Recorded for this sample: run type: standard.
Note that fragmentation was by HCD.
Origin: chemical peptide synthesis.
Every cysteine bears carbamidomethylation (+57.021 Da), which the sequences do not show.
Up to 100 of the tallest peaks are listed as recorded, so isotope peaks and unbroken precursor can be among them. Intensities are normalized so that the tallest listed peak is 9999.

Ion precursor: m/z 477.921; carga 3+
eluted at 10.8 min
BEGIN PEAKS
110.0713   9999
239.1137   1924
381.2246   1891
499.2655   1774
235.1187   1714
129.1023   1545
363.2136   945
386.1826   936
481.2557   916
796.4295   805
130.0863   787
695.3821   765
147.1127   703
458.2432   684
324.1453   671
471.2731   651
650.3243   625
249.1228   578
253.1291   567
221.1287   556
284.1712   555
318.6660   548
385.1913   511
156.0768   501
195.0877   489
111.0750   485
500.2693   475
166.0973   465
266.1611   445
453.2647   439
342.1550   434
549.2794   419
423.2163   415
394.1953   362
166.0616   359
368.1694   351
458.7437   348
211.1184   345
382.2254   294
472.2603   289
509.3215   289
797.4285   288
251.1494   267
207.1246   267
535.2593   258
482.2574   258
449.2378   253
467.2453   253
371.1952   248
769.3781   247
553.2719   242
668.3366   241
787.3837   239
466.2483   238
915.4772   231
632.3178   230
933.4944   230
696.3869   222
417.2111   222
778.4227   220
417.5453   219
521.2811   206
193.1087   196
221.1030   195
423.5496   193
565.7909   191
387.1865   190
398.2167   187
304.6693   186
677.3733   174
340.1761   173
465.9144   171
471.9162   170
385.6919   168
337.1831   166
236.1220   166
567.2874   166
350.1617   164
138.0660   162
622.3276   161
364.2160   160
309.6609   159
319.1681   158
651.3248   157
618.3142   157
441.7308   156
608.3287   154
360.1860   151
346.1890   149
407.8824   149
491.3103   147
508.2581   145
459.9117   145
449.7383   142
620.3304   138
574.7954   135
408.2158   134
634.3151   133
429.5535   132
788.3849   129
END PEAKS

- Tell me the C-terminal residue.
  K, lysine.

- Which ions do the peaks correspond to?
  * 147.1127 = y1 +K
* 284.1712 = y2 +H
* 381.2246 = y3 +P
* 509.3215 = y4 +K
* 695.3821 = y6 +GE
* 796.4295 = y7 +T
* 933.4944 = y8 +H
* 467.2453 = y8 2+
* 239.1137 = b2 +HT
* 386.1826 = b3 +F
* 499.2655 = b4 +I
* 318.6660 = b5 2+ +H
* 574.7954 = b10 2+
* 129.1023 = y1-H2O
* 130.0863 = y1-NH3
* 266.1611 = y2-H2O
* 363.2136 = y3-H2O
* 491.3103 = y4-H2O
* 677.3733 = y6-H2O
* 778.4227 = y7-H2O
* 915.4772 = y8-H2O
* 458.2432 = y8-H2O 2+
* 221.1030 = b2-H2O
* 368.1694 = b3-H2O
* 481.2557 = b4-H2O
* 618.3142 = b5-H2O
* 309.6609 = b5-H2O 2+
* 360.1860 = b6-H2O 2+
* 565.7909 = b10-H2O 2+
* 634.3151 = b11-H2O 2+
* 211.1184 = a2
* 471.2731 = a4
* 471.9162 = prec-H2O 3+
* 207.1246 = int. PH-CO
* 221.1287 = int. TF-CO
* 235.1187 = int. PH
* 249.1228 = int. TF
* 251.1494 = int. IH
* 398.2167 = int. FIH
* 110.0713 = H immonium
* 111.0750 = H immonium isotope
* 236.1220 = int. PH isotope
* 319.1681 = b5 2+ isotope
* 364.2160 = y3-H2O isotope
* 382.2254 = y3 isotope
* 387.1865 = b3 isotope
* 458.7437 = y8-H2O 2+ isotope
* 482.2574 = b4-H2O isotope
* 500.2693 = b4 isotope
* 696.3869 = y6 isotope
* 797.4285 = y7 isotope

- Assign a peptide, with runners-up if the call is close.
  HTFIHTGEKPHK (high, 99%)